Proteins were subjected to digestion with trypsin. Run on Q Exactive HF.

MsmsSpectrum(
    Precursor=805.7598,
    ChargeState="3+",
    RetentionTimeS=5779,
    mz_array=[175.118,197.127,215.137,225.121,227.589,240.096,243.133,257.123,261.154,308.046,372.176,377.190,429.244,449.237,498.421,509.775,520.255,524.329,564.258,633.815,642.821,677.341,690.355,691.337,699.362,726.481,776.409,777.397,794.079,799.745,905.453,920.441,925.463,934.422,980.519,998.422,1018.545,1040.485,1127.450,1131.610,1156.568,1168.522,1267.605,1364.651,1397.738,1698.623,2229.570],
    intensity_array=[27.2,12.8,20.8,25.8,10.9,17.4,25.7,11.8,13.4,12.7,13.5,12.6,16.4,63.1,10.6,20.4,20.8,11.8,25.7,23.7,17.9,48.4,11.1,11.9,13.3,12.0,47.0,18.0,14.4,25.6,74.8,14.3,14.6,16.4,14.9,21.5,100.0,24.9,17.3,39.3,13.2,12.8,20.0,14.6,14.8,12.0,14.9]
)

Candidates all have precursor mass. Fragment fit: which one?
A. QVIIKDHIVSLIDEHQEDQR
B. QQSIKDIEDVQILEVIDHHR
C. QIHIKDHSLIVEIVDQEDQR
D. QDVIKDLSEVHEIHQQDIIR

B. Matches among the b and y ions: 1 for A, 15 for B, 1 for C and 3 for D.

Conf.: confident, 99%
Assignments:
- y8, 1018.545
- y7, 905.453
- y3, 449.237
- y5, 677.341
- y6, 776.409
- y9, 1131.610
- y1, 175.118
- y3 2+, 225.121
- internal IE, 243.133
- y4, 564.258
- parent-H2O 3+, 799.745
- b9-NH3, 1040.485
- b11-H2O 2+, 633.815
- b9-H2O 2+, 520.255
- internal IE-CO, 215.137
- y8 2+, 509.775
- b11-NH3, 1267.605
- b11 2+, 642.821
- b2-NH3, 240.096
- b12, 1397.738
- b8-NH3, 925.463
- b12 2+, 699.362
- b10, 1156.568
- b2, 257.123
- b12-H2O 2+, 690.355